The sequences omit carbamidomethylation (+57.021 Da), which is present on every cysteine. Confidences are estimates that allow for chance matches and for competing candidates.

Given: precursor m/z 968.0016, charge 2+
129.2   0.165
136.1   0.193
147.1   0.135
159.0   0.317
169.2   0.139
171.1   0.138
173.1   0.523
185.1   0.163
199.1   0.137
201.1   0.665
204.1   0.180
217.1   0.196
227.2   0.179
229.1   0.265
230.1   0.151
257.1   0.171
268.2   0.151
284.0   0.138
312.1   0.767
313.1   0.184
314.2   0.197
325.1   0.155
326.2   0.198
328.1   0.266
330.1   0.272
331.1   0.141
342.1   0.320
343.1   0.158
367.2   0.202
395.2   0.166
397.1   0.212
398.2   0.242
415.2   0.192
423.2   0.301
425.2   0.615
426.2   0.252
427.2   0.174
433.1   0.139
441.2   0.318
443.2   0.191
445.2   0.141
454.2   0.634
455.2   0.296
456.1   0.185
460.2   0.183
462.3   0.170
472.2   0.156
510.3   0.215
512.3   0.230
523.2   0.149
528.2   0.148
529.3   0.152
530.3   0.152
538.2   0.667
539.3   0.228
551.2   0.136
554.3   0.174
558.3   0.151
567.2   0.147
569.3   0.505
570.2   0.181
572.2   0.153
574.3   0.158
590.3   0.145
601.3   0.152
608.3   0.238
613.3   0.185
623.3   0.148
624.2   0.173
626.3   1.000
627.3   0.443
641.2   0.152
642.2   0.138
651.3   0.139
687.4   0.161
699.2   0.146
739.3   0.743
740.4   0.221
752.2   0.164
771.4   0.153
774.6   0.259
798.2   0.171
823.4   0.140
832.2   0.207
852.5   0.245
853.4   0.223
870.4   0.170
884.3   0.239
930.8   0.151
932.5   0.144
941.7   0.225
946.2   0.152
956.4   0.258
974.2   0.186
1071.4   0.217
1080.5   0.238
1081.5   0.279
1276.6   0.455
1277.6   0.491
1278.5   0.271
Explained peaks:
m/z 147.1: y1 +K
m/z 204.1: y2 +G
m/z 367.2: y3 +Y
m/z 454.2: y4 +S
m/z 569.3: y5 +N[+0.9840]
m/z 626.3: y6 +G
m/z 739.3: y7 +I
m/z 852.5: y8 +L
m/z 1080.5: y10 +DL
m/z 590.3: y11^2 +V
m/z 1276.6: y12 +P
m/z 201.1: b2 +SL
m/z 314.2: b3 +L
m/z 530.3: b5 +DT
m/z 551.2: y5-H2O
m/z 608.3: y6-H2O
m/z 512.3: b5-H2O
m/z 641.2: b6-H2O
m/z 173.1: a2
m/z 136.1: Imm-Y
m/z 570.2: y5 M+1
m/z 627.3: y6 M+1
m/z 740.4: y7 M+1
Peptide: SLLDTEPVDLLIGN[+0.9840]SYGK - 98%
Protein: Nitrogenase molybdenum-iron protein beta chain (nifK, O84930)
Neutral mass: 1933.989 Da
Order not shown by the fragments: S1-L2, D4-T5, D9-L10

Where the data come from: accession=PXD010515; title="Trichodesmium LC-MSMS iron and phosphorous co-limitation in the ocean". The sample comes from Trichodesmium erythraeum IMS101. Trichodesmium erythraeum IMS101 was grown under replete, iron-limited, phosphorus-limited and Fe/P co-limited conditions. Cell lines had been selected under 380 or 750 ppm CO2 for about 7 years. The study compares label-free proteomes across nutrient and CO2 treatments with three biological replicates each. Enzyme: trypsin. Run on Orbitrap Fusion. The fragment scans are low resolution (about ±0.5 m/z).